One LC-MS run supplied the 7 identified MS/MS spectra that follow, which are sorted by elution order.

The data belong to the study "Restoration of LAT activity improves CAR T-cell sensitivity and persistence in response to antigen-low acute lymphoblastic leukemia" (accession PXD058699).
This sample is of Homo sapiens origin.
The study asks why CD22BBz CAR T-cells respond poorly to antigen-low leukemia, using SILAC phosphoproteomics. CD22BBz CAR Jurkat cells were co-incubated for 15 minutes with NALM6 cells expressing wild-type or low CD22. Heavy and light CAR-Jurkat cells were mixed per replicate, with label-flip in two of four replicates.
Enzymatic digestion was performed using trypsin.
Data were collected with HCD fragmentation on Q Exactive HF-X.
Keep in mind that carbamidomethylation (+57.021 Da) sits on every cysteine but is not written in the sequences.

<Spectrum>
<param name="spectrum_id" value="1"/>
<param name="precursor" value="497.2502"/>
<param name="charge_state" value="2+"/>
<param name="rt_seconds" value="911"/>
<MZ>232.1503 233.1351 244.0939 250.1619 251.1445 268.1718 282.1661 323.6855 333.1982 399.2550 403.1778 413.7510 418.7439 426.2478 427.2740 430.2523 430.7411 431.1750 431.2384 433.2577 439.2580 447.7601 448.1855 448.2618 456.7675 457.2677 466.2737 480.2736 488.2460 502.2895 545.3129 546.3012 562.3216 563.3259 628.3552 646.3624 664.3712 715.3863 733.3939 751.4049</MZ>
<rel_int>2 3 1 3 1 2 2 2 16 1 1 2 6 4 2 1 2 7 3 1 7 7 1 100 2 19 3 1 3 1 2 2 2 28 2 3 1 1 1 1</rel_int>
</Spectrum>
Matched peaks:
m/z 448.2618: parent-H3PO4^2
m/z 563.3259: y5
m/z 333.1982: b3-H3PO4
m/z 431.1750: b3
m/z 233.1351: b2-NH3
m/z 488.2460: parent-H2O^2
m/z 646.3624: y6-H3PO4
m/z 466.2737: y4
m/z 250.1619: b2
m/z 282.1661: y5^2
m/z 268.1718: y2
m/z 323.6855: y6-H3PO4^2
m/z 232.1503: b2-H2O
m/z 628.3552: b6-H3PO4
m/z 545.3129: y5-H2O
m/z 546.3012: y5-NH3
m/z 715.3863: b7-H3PO4
m/z 403.1778: a3
m/z 251.1445: y2-NH3
m/z 430.2523: b4-H3PO4
Sequence: SR[Label:13C(6)]T[Phospho]PPTSR[Label:13C(6)], high, 90%; or S[Phospho]R[Label:13C(6)]TPPTSR[Label:13C(6)], very low, 10%
Calculated mass: 992.4843 Da | Bond coverage: 4 of 7 | Protein: Serine/arginine repetitive matrix protein 2 (SRRM2, Q9UQ35) | Location: 1842-1849

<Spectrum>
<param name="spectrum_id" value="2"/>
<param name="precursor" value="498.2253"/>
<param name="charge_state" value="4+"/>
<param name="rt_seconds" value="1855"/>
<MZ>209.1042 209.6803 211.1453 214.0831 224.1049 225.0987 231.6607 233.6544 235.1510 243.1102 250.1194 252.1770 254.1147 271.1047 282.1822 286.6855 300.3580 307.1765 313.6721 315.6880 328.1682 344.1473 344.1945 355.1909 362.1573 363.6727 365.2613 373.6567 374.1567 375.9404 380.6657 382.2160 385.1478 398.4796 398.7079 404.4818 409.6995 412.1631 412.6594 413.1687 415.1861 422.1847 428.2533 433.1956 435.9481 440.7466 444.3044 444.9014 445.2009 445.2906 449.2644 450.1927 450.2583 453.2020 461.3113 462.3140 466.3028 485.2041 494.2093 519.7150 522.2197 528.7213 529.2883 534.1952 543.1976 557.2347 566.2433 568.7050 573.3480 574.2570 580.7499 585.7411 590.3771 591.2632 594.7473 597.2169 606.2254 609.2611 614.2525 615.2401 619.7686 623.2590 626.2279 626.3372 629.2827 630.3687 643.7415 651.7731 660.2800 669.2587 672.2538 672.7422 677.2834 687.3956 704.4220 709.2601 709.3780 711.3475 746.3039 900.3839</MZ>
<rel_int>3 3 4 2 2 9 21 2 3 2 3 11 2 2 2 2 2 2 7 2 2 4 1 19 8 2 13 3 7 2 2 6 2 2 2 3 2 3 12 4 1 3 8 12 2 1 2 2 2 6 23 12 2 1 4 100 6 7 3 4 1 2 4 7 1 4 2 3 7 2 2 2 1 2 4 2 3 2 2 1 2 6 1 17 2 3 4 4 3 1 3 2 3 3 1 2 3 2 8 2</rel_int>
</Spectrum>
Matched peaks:
m/z 462.3140: y4
m/z 231.6607: y4^2
m/z 365.2613: y3
m/z 433.1956: b4
m/z 252.1770: y2
m/z 225.0987: b2
m/z 362.1573: b3
m/z 746.3039: b7-H3PO4
m/z 534.1952: b10-H2O^2
m/z 573.3480: y5-NH3
m/z 445.2906: y4-NH3
m/z 623.2590: b14-H3PO4^2
m/z 594.7473: b13-H3PO4^2
m/z 344.1473: b3-H2O
m/z 211.1453: int(PL)
m/z 643.7415: b13^2
m/z 651.7731: b15-H3PO4^2
m/z 630.3687: y6-NH3
m/z 606.2254: b12-H2O^2
m/z 677.2834: b6
m/z 235.1510: y2-NH3
m/z 672.2538: b14^2
m/z 494.2093: b10-H3PO4^2
m/z 209.1042: int(HA)
m/z 687.3956: y7-NH3
m/z 373.6567: b7-H3PO4^2
m/z 422.1847: b8-H3PO4^2
m/z 315.6880: y6-NH3^2
m/z 282.1822: int(PLA)
m/z 444.3044: y4-H2O
m/z 243.1102: int(GGQ)
m/z 900.3839: b9-H3PO4
m/z 590.3771: y5
m/z 704.4220: y7
m/z 415.1861: b4-H2O
m/z 344.1945: y7-NH3^2
m/z 543.1976: b10^2
Sequence: SHHAPM[Oxidation]S[Phospho]PGSSGGGGQPLAR[Label:13C(6)], very high, 98%
Calculated mass: 1988.8620 Da | Bond coverage: 11 of 19 | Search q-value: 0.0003 | Protein: AT-rich interactive domain-containing protein 1A (ARID1A, O14497) | Location: 357-376

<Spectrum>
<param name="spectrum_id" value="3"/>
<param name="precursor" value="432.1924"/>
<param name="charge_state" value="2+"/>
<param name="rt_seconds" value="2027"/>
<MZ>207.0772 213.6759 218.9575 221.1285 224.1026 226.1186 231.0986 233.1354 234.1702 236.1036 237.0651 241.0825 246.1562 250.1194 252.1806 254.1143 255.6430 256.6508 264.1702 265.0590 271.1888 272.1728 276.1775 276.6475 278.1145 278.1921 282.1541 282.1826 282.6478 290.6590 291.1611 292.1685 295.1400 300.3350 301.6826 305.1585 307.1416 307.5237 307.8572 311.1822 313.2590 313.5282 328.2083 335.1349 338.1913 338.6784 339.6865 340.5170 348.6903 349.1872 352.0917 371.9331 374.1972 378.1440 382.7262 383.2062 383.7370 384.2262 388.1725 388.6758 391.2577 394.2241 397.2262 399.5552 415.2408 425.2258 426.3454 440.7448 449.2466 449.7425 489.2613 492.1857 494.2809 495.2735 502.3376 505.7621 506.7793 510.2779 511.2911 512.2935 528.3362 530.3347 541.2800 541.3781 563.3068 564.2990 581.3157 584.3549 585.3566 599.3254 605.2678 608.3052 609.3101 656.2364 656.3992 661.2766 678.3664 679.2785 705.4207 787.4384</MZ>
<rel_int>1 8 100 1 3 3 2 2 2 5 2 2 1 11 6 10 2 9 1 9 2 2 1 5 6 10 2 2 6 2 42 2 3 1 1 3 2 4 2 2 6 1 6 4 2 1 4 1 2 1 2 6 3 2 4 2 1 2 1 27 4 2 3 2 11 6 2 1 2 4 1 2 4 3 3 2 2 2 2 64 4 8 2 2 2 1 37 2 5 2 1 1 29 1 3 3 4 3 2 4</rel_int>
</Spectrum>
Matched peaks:
m/z 512.2935: y4
m/z 291.1611: y5-H3PO4^2
m/z 581.3157: y5-H3PO4
m/z 388.6758: y6^2
m/z 415.2408: y3
m/z 254.1143: b3-H3PO4
m/z 256.6508: y4^2
m/z 328.2083: y2
m/z 678.3664: y6-H3PO4
m/z 339.6865: y6-H3PO4^2
m/z 494.2809: y4-H2O
m/z 397.2262: y3-H2O
m/z 661.2766: y5-H2O
m/z 352.0917: b3
m/z 383.2062: parent-H3PO4^2
m/z 311.1822: y2-NH3
Sequence: SPS[Phospho]PSFR[Label:13C(6)], very high, 99%
Calculated mass: 862.3682 Da | Bond coverage: 4 of 6 | Protein: Choline-phosphate cytidylyltransferase A (PCYT1A, P49585) | Location: 329-335

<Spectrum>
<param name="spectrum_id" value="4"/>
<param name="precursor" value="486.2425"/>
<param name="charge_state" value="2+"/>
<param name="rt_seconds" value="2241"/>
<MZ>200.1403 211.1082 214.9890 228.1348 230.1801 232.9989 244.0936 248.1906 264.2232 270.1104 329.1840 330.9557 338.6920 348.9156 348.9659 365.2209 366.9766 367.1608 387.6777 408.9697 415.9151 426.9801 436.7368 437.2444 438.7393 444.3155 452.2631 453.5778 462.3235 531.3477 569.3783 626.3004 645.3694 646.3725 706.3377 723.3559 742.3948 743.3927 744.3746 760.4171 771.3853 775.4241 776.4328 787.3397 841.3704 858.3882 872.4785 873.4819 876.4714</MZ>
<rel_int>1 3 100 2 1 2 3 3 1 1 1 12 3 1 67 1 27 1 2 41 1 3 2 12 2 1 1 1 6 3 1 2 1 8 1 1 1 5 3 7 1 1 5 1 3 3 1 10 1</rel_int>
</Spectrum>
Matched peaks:
m/z 437.2444: parent-H3PO4^2
m/z 646.3725: y6-H3PO4
m/z 760.4171: y7-H3PO4
m/z 462.3235: y4
m/z 841.3704: y7-NH3
m/z 858.3882: y7
m/z 531.3477: y5-H3PO4
m/z 211.1082: b2-NH3
m/z 228.1348: b2
m/z 200.1403: a2
m/z 264.2232: y2
m/z 723.3559: b7-H3PO4
m/z 444.3155: y4-H2O
Sequence: LNDS[Phospho]PTLK[Label:2H(4)], high, 90%
Calculated mass: 970.4674 Da | Bond coverage: 4 of 7 | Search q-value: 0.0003 | Protein: Histone-lysine N-methyltransferase SETD2 (SETD2, Q9BYW2) | Location: 621-628

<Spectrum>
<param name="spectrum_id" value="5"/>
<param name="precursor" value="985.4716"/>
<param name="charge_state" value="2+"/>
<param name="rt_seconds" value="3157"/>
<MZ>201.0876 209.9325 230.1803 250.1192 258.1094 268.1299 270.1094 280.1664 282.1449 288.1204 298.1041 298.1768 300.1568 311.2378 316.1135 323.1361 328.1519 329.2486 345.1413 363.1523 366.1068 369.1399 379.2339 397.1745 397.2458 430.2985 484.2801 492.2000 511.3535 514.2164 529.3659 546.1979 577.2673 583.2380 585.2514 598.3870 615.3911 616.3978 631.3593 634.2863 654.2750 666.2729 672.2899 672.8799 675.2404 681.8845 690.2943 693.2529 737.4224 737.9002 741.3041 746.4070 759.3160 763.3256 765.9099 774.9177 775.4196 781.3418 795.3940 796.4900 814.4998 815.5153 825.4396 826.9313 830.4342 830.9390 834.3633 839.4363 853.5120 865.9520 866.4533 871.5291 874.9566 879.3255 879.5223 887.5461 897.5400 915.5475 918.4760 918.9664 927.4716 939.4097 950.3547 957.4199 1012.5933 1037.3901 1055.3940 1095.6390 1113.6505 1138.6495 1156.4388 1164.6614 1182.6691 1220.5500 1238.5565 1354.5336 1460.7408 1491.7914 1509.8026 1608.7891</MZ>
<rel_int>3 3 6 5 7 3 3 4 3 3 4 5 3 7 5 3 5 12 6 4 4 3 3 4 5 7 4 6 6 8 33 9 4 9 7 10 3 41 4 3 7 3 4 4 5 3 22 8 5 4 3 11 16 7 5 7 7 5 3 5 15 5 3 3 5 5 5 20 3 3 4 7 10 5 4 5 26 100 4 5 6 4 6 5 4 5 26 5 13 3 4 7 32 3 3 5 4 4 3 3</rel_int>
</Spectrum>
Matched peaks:
m/z 915.5475: b9
m/z 616.3978: b6
m/z 529.3659: b5
m/z 1182.6691: b12-H3PO4
m/z 897.5400: b9-H2O
m/z 1055.3940: y10
m/z 690.2943: y7
m/z 759.3160: y8-H3PO4
m/z 814.4998: b8
m/z 1113.6505: b11
m/z 329.2486: b3
m/z 598.3870: b6-H2O
m/z 693.2529: int(PTS[Phospho]PTE)
m/z 514.2164: int(PTEGE)
m/z 585.2514: int(PTEGEA)
m/z 258.1094: int(GEA)
m/z 430.2985: b4
m/z 311.2378: b3-H2O
m/z 511.3535: b5-H2O
m/z 230.1803: b2
m/z 345.1413: y4-H2O
m/z 492.2000: y5
m/z 316.1135: int(EGE)
m/z 397.2458: int(PVTV)
m/z 328.1519: int(PTE)
m/z 1037.3901: y10-H2O
m/z 887.5461: a9
m/z 796.4900: b8-H2O
m/z 1095.6390: b11-H2O
m/z 1354.5336: y13
m/z 957.4199: y10-H3PO4
m/z 298.1768: int(PVT)
m/z 366.1068: int(PTS[Phospho])
m/z 298.1041: int(EGE-H2O)
m/z 1460.7408: b14-H2O
m/z 672.2899: y7-H2O
m/z 1012.5933: b10
m/z 1156.4388: y11
m/z 280.1664: int(PVT-H2O)
m/z 363.1523: y4
m/z 484.2801: int(PVTVS)
m/z 201.0876: int(EA)
m/z 282.1449: int(PTT-H2O)
m/z 795.3940: b15-H2O^2
m/z 288.1204: y3-H2O
m/z 300.1568: int(PTT)
m/z 1509.8026: b15-H3PO4
Sequence: K[Label:2H(4)]PVTVSPTTPTS[Phospho]PTEGEAS, very high, 99%
Calculated mass: 1968.9231 Da | Bond coverage: 12 of 18 | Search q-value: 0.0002 | Protein: Cytoplasmic dynein 1 light intermediate chain 1 (DYNC1LI1, Q9Y6G9) | Location: 505-523

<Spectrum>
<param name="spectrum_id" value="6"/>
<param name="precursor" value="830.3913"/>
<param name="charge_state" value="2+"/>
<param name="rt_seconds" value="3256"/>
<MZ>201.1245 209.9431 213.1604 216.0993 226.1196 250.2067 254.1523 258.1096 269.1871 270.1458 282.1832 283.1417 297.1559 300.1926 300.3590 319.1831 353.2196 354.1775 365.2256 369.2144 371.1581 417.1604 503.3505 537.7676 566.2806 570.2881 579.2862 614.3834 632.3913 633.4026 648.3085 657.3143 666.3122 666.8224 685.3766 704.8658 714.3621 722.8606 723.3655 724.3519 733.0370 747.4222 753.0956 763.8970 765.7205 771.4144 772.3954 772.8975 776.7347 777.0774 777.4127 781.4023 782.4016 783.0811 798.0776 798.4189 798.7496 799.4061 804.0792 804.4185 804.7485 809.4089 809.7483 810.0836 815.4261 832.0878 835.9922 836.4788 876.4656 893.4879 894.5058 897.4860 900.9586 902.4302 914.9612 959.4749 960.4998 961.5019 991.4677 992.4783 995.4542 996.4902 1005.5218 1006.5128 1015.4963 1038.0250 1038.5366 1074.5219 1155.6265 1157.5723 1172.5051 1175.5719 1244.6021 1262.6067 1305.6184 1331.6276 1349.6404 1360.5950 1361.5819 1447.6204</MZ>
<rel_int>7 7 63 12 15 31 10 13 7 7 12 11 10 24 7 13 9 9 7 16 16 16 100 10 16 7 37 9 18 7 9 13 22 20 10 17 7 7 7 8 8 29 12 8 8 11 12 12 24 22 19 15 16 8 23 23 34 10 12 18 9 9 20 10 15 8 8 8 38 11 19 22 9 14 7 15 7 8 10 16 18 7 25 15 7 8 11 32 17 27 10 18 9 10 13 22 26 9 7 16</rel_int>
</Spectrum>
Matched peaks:
m/z 503.3505: y5
m/z 213.1604: b2
m/z 876.4656: y8
m/z 1074.5219: y10-H3PO4
m/z 250.2067: y2
m/z 747.4222: y7
m/z 1349.6404: y13-H3PO4
m/z 300.1926: b3
m/z 1175.5719: y11-H3PO4
m/z 632.3913: y6
m/z 369.2144: b4-H2O
m/z 1447.6204: y13
m/z 781.4023: parent-H3PO4^2
m/z 282.1832: b3-H2O
m/z 1262.6067: y12-H3PO4
m/z 1172.5051: y10
m/z 537.7676: y10-H3PO4^2
m/z 254.1523: int(PGV)
m/z 1360.5950: y12
m/z 353.2196: int(PGVV)
m/z 614.3834: y6-H2O
Sequence: VLSSTS[Phospho]EEDEPGVVK[Label:2H(4)], very high, 99%
Calculated mass: 1658.7590 Da | Bond coverage: 8 of 14 | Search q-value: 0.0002 | Protein: Nuclear receptor coactivator 7 (NCOA7, Q8NI08) | Location: 206-220

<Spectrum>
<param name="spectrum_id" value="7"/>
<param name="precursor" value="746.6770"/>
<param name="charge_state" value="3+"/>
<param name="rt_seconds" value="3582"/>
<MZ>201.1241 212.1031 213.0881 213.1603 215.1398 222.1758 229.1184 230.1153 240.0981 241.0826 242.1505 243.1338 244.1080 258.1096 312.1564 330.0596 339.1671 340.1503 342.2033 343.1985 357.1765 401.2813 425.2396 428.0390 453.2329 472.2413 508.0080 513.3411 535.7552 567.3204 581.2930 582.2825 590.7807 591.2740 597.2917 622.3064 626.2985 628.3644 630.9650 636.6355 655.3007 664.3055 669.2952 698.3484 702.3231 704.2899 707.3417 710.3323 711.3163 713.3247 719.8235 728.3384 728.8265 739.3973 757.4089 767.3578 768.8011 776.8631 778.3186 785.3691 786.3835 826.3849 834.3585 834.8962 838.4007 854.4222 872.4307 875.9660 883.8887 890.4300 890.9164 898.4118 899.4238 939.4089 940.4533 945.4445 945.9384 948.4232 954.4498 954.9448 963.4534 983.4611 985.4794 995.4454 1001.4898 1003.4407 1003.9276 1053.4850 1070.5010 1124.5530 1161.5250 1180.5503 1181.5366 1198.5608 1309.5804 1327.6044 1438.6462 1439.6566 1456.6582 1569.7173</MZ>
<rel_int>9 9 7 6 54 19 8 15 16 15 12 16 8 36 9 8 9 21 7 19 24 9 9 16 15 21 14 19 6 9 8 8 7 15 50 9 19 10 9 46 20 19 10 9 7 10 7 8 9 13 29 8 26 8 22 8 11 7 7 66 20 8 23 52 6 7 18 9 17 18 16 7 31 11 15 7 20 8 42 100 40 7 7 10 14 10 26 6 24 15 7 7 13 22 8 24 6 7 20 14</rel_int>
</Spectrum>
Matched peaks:
m/z 785.3691: y13-H3PO4^2
m/z 215.1398: b2
m/z 834.8962: y14-H3PO4^2
m/z 963.4534: y16-H3PO4^2
m/z 258.1096: int(QE)
m/z 899.4238: y15-H3PO4^2
m/z 1003.9276: y16-NH3^2
m/z 728.8265: y12-H3PO4^2
m/z 1327.6044: y11-H3PO4
m/z 357.1765: int(QEV)
m/z 1070.5010: y9-H3PO4
m/z 834.3585: y13^2
m/z 757.4089: y6
m/z 1198.5608: y10-H3PO4
m/z 472.2413: b4
m/z 1456.6582: y12-H3PO4
m/z 222.1758: y2
m/z 513.3411: y4
m/z 664.3055: y11-H3PO4^2
m/z 343.1985: b3
m/z 872.4307: y7
m/z 883.8887: y14^2
m/z 243.1338: int(LE)
m/z 240.0981: int(QE-H2O)
m/z 230.1153: int(QE-CO)
m/z 1569.7173: y13-H3PO4
m/z 1001.4898: y8
m/z 242.1505: int(IQ)
m/z 939.4089: y15-H2O^2
m/z 768.8011: y12-H2O^2
m/z 628.3644: y5
m/z 1003.4407: y16-H2O^2
m/z 995.4454: b17-H3PO4^2
m/z 704.2899: y11-H2O^2
m/z 339.1671: int(QEV-H2O)
m/z 201.1241: int(EV-CO)
m/z 948.4232: y15^2
m/z 229.1184: int(EV)
m/z 739.3973: y6-H2O
m/z 342.2033: int(EVL)
m/z 854.4222: y7-H2O
m/z 983.4611: y8-H2O
m/z 213.1603: int(VL)
m/z 535.7552: y9-H3PO4^2
Sequence: TIQEVLEEQS[Phospho]EDEDR[Label:13C(6)]EAK[Label:2H(4)], very high, 99%
Calculated mass: 2236.9982 Da | Bond coverage: 10 of 17 | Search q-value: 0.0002 | Protein: DNA ligase 1 (LIG1, P18858) | Location: 132-149